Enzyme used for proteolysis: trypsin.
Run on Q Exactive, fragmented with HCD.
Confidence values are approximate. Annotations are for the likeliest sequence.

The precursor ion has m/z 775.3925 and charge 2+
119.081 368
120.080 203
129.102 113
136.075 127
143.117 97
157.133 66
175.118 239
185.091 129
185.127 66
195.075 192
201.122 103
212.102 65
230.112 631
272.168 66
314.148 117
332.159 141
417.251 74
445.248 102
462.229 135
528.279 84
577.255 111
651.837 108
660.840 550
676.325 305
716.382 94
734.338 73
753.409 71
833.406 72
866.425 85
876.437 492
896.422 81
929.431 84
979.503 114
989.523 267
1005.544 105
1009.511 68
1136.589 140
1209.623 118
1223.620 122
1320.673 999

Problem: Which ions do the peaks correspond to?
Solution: 1320.673 is y12, 230.112 is b2, 660.840 is y12^2, 876.437 is y8, 676.325 is y6, 989.523 is y9, 175.118 is y1, 120.080 is imm(F), 332.159 is int. PSF, 1136.589 is y10, 462.229 is y4, 185.091 is int. PS, 1223.620 is y11, 314.148 is int. PSF-18, 577.255 is y5, 651.837 is y12-18^2, 201.122 is int. TV, 212.102 is b2-18

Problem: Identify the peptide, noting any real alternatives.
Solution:
  TQPSFLTVVDSAER: 0.99

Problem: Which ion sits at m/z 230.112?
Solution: For m/z 230.112, the assignment is b2: the first 2 residues (TQ), charge 1+.

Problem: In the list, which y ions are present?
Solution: y1, y4, y5, y6, y8, y9, y10, y11 and y12.

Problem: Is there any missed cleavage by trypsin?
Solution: The peptide contains none.

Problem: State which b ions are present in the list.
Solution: b2.